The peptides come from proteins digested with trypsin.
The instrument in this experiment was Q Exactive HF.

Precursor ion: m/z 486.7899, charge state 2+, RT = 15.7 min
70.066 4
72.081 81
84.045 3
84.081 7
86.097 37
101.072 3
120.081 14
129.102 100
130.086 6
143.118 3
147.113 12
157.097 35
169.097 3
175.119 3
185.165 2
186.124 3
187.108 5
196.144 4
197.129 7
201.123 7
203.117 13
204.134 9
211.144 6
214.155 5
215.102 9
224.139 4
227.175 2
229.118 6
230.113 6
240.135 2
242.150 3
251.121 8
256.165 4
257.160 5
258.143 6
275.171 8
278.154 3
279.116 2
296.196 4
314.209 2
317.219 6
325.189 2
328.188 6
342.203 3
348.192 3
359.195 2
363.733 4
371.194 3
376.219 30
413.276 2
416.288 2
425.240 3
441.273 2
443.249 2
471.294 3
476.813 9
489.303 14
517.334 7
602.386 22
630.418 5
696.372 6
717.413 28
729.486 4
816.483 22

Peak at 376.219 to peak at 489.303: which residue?
The difference is 113.084, which corresponds to leucine or isoleucine (L/I), residue mass 113.084.

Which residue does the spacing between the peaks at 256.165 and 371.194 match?
Observed 115.029, residue mass 115.027, matched to aspartate (D).

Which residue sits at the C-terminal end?
Lysine, i.e. K.

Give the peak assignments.
a2 at 129.10; Imm-V at 72.08; Imm-L/I at 86.10; b2 at 157.10; y3 at 376.22; y6 at 717.41; y5 at 602.39; y7 at 816.48; y4 at 489.30; y1 at 147.11; internal-VD at 215.10; y2 at 275.17; internal-DL-CO at 201.12; Imm-K-NH3 at 84.08; internal-VDL at 328.19; internal-DL at 229.12; internal-TQ at 230.11; y2-NH3 at 258.14; y1-NH3 at 130.09; y2-H2O at 257.16; internal-VD-CO at 187.11; b3 at 256.17; y4-H2O at 471.29; Imm-Q at 101.07; internal-DLL at 342.20; Imm-Q-NH3 at 84.05; b4 at 371.19; internal-VDLL at 441.27; internal-DLLT at 443.25; internal-LL at 227.18; y3-NH3 at 359.20

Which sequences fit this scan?
GVVDLLTQK - 0.99

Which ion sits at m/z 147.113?
You are looking at y1 at m/z 147.113, which corresponds to the last residue (K), charge 1+.

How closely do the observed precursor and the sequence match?
The theoretical value, m/z 486.7898, yields a relative error of +0.1 ppm.

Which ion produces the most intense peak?
For m/z 129.102, the assignment is a2: the first 2 residues (GV), charge 1+, minus CO.

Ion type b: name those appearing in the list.
b2, b3 and b4.